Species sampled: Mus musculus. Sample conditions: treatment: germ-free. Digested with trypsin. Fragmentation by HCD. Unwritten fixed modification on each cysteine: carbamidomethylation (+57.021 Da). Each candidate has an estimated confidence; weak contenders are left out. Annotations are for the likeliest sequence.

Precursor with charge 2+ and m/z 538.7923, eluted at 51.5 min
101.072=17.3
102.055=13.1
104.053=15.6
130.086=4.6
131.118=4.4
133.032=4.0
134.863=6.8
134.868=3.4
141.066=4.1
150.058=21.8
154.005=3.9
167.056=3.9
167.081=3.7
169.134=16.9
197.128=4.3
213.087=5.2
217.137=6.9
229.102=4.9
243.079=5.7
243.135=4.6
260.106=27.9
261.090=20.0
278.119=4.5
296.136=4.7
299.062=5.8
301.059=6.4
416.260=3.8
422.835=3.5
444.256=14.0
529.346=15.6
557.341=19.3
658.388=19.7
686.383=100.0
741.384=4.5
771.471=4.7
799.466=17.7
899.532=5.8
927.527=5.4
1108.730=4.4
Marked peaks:
150.058	y1 +M
278.119	y2 +Q
444.256	b4
557.341	b5 +L
686.383	b6 +E
799.466	b7 +L
927.527	b8 +Q
260.106	y2-H2O
261.090	y2-NH3
416.260	a4
529.346	a5
658.388	a6
771.471	a7
899.532	a8
243.135	int. LE
101.072	immonium Q
102.055	immonium E
104.053	immonium M
Possible peptides:
* SRSLLELQM (confidence 99%)
PTMs: none
Elemental formula: C45H81N13O15S
Theoretical neutral mass: 1075.5696 Da
Error: +0.4 ppm
Matched intensity: 75%
Bond coverage: 5 of 8
From protein: Ribonuclease inhibitor (Rnh1, Q91VI7)
Protein positions: 335-343
Taxon: Mus musculus
Precursor neutral mass: 1075.570 Da